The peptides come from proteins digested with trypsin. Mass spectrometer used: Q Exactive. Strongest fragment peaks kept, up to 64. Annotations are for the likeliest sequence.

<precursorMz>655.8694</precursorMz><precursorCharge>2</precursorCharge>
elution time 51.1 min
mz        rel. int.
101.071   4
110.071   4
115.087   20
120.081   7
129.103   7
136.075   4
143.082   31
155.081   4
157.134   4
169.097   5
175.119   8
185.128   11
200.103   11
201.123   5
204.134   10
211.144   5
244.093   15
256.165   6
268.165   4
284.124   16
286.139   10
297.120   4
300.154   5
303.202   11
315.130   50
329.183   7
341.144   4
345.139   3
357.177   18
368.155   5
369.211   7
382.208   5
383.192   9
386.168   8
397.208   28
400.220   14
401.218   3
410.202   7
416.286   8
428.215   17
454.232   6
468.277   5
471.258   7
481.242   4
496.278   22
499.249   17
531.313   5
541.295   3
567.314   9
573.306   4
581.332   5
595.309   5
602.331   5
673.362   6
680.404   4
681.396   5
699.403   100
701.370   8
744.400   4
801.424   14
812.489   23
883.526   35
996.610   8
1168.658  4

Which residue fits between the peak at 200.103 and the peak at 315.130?
gap=115.027; residue=aspartate (D); residue mass=115.027

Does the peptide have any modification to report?
No.

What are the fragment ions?
y2 +GK at 204.134; y3 +V at 303.202; y4 +L at 416.286; y5 +D at 531.313; y7 +PA at 699.403; y8 +I at 812.489; y9 +A at 883.526; y10 +I at 996.610; y12 +GD at 1168.658; b2 +AA at 143.082; b3 +G at 200.103; b4 +D at 315.130; b5 +I at 428.215; b6 +A at 499.249; y1-H2O at 129.103; y7-H2O at 681.396; b4-H2O at 297.120; b5-H2O at 410.202; b6-H2O at 481.242; a2 at 115.087; a5 at 400.220; a6 at 471.258; internal IA-CO at 157.134; internal PA at 169.097; internal IA at 185.128; internal IP at 211.144; internal AGD at 244.093; internal PAD at 284.124; internal GDI at 286.139; internal DIA at 300.154; internal AGDI at 357.177; internal IPAD at 397.208; internal PADLV at 496.278

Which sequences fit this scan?
* AAGDIAIPADLVGK [confident]
Likely co-fragmented peptide: PTEPAVITGADLGAAEQAVR (3+), giving y1 at 175.119; b6 at 595.309; y6 at 673.362; y7 at 744.400; y8 at 801.424